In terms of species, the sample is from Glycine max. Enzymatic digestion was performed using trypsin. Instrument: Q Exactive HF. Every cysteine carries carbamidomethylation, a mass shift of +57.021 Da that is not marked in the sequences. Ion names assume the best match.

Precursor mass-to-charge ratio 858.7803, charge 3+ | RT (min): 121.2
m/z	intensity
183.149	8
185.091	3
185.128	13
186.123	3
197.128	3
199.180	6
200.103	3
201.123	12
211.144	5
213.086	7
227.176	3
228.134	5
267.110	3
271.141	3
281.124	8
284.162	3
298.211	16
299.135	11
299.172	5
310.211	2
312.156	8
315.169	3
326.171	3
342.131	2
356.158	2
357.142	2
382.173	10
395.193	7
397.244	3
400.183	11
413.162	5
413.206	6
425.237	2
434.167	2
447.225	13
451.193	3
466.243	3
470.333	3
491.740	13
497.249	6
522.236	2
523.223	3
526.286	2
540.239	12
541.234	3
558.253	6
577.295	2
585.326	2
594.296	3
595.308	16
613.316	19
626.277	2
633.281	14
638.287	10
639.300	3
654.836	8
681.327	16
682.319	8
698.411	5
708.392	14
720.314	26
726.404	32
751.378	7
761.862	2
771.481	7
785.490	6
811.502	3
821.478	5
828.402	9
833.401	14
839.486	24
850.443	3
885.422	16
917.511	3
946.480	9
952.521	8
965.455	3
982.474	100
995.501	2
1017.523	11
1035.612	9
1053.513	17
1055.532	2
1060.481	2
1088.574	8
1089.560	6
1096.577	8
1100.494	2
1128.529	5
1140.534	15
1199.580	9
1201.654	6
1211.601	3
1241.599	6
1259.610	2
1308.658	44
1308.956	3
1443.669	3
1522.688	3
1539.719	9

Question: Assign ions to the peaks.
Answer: 183.149 -> a2, 185.091 -> int(PS), 197.128 -> int(PV), 199.180 -> int(LI-CO), 211.144 -> b2, 213.086 -> int(PD), 227.176 -> int(LI), 281.124 -> int(PSN-H2O), 284.162 -> int(VPS), 299.135 -> int(PSN), 310.211 -> int(IPV), 312.156 -> int(PDV), 326.171 -> b3, 382.173 -> int(FSF), 397.244 -> a4, 400.183 -> int(PSNT), 413.206 -> int(PDVT), 425.237 -> b4, 447.225 -> y4, 491.740 -> y9^2, 526.286 -> b5, 558.253 -> int(PSNTSA), 585.326 -> a6, 594.296 -> y5, 595.308 -> b6-H2O, 613.316 -> b6, 681.327 -> y6, 698.411 -> a7, 708.392 -> b7-H2O, 726.404 -> b7, 821.478 -> b8-H2O, 828.402 -> y7, 839.486 -> b8, 885.422 -> y8, 965.455 -> y9-NH3, 982.474 -> y9, 1035.612 -> b10, 1053.513 -> y10, 1140.534 -> y11, 1241.599 -> y12, 1522.688 -> y15-NH3, 1539.719 -> y15

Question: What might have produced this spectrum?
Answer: IPDVTSLIPVPSNTSAPGFSFGNTR
Reliability: 0.99
Probably mixed in: SINPDEAVAYGAAVQAAILSGEGNEK/3 at m/z 858.76, with 201.123 -> b2, 315.169 -> b3, 633.281 -> y6, 720.314 -> y7, 833.401 -> y8, 946.480 -> y9, 1017.523 -> y10